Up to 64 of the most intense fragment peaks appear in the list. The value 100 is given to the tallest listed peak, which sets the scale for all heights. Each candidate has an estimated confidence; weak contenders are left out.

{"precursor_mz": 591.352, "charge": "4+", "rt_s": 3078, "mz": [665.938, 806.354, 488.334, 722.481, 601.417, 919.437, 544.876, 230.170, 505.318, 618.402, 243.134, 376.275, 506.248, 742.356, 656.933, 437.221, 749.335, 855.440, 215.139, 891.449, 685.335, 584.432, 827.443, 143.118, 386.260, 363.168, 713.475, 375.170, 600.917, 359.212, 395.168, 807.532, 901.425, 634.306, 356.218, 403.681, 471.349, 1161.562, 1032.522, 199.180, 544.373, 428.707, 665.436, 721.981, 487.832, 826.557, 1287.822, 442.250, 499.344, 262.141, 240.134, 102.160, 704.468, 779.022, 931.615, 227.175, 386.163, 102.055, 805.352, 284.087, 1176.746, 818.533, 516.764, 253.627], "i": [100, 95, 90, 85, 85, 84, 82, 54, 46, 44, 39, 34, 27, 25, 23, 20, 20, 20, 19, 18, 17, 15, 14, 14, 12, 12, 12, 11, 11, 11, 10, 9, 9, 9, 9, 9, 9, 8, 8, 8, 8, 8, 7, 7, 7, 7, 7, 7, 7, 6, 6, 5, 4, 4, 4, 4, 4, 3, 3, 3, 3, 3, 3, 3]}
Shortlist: {"(tmt)-EM(ox)QDGILELIK(tmt)IEK(tmt)": "very strong"}
Modifications: a TMT 6/10/11-plex tag on the N-terminus, oxidation on M2, a TMT 6/10/11-plex tag on K11 and a TMT 6/10/11-plex tag on K14; Theoretical neutral mass: 2361.3798 Da; Intensity explained: 84%; Bonds covered: 13 of 13; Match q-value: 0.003; Observed mass: 2361.379 Da; Order not fixed by the main ion series: none
Peak labels:
y7++: 665.938
b5: 806.354
y4++: 488.334
y8++: 722.481
y6++: 601.417
b6: 919.437
y5++: 544.876
whole tag: 230.170
y2: 505.318
y3: 618.402
int. LE: 243.134
y1: 376.275
b2: 506.248
b5-CH4SO: 742.356
y7-H2O++: 656.933
b4: 749.335
b6-CH4SO: 855.440
int. LE-CO: 215.139
a6: 891.449
b4-CH4SO: 685.335
int. LIK(tmt): 584.432
y8-H2O++: 713.475
b1: 359.212
y10++: 807.532
b6-H2O: 901.425
b3: 634.306
int. ILE: 356.218
int. IK(tmt): 471.349
b8: 1161.562
b7: 1032.522
int. IL-CO: 199.180
b2-CH4SO: 442.250
y9++: 779.022
int. IL: 227.175
Imm-E: 102.055

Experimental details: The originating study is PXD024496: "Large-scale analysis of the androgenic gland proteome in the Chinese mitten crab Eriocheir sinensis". Species: Eriocheir sinensis. Sample conditions: material: androgenic gland. Proteins were subjected to digestion with trypsin. Mass spectrometer Q Exactive HF, fragmentation HCD.